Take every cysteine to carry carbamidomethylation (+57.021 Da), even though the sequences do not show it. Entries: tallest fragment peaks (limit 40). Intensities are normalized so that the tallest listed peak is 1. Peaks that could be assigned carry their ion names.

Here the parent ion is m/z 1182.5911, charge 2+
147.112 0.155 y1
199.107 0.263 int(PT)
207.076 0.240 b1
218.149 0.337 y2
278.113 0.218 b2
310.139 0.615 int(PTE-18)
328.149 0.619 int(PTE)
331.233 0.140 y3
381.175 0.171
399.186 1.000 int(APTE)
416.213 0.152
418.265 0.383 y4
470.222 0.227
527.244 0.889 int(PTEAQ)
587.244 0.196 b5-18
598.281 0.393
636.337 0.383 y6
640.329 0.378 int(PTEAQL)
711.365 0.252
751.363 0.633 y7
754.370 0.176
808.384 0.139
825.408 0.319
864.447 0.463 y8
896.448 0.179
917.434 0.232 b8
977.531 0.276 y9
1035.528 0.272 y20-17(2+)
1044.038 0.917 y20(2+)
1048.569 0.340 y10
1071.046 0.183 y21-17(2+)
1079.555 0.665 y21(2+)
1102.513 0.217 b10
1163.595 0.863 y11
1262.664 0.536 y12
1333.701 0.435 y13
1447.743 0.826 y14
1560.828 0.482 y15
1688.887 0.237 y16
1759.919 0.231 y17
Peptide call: (carb)-YAPTEAQLNAVDALIDSMSLAK
Estimated confidence: 0.99
PTMs: carbamylation on the N-terminus
Elemental formula: C102H166N26O36S
Share of listed intensity explained: 87%
Protein: X-ray repair cross-complementing protein 5 (XRCC5, P13010)
Position in protein: 444-465
Protein's organism: Homo sapiens

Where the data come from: Sample origin: Homo sapiens. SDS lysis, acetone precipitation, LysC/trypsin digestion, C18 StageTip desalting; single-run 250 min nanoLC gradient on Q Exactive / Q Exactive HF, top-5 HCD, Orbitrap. Sample details: material: cell line; strain: 59M. Digest: trypsin. The data were collected using HCD fragmentation.